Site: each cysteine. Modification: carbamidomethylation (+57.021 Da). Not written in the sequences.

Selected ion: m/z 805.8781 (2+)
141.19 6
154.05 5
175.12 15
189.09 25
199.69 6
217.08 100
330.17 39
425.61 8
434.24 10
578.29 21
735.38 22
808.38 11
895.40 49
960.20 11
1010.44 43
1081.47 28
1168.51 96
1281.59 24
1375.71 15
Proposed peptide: SELLSADSTESNTTR
Certainty: confident
Calculated monoisotopic mass: 1609.7431 Da | Mass error: -0.9 ppm | Explained intensity: 85% | Species: Madurella mycetomatis | Precursor neutral mass: 1609.742 Da | Order not shown by the fragments: S1-E2, T9-E10, S11-T14
Fragment ions: 217.08 b2+, 1168.51 y11+, 895.40 y8+, 1010.44 y9+, 330.17 b3+, 1081.47 y10+, 189.09 a2+, 1281.59 y12+, 578.29 y5+, 175.12 y1+, 808.38 y7+

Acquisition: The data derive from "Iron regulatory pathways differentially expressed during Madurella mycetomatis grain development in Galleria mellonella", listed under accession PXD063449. Species of origin: Madurella mycetomatis. Conditions of this sample: strain: MM55; material: mycelia; treatment: iron limitation; time: 7 days; medium: iron-deplete yeast nitrogen base with glucose and glutamine, pH 6.5; extract: SDS lysate, FASP tryptic digest. The peptides come from proteins digested with trypsin. These are HCD spectra acquired on Q Exactive.